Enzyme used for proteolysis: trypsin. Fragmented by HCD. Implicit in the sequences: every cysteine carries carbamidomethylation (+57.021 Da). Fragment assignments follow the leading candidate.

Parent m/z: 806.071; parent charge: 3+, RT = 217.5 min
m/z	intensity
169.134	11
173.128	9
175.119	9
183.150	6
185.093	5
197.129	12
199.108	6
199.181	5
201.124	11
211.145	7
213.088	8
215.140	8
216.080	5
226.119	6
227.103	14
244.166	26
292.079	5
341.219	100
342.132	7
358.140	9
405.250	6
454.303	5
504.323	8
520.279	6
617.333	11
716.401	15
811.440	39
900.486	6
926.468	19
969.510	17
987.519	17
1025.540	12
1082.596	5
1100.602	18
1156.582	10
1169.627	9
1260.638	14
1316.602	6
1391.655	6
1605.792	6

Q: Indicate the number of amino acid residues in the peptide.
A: Its length is 22 residues.

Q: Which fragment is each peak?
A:
y2	244.166
y3	341.219
y4	454.303
y7	811.440
y8	926.468
y9	1025.540
y10	1156.582
y11	1316.602
b2	197.129
b5	504.323
b7	716.401
b9	900.486
b10	987.519
b11	1100.602
b12	1260.638
b13	1391.655
b15	1605.792
b10-H2O	969.510
b11-H2O	1082.596
a2	169.134
int. SI-CO	173.128
int. PL-CO	183.150
int. PS	185.093
int. PE-CO	199.108
int. SI	201.124
int. PL	211.145
int. PD	213.088
int. PE	227.103
int. CM	292.079
int. DPE	342.132
int. PPPL	405.250
int. PPLPD	520.279
int. PPPLPD	617.333

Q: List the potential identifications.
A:
#1 VPPPLPDPSSICMVDPEMLPPK (95%)

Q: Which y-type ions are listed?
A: y2, y3, y4, y7, y8, y9, y10 and y11.

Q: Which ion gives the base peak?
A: m/z 341.219 = y3; the last 3 residues (PPK), charge 1+.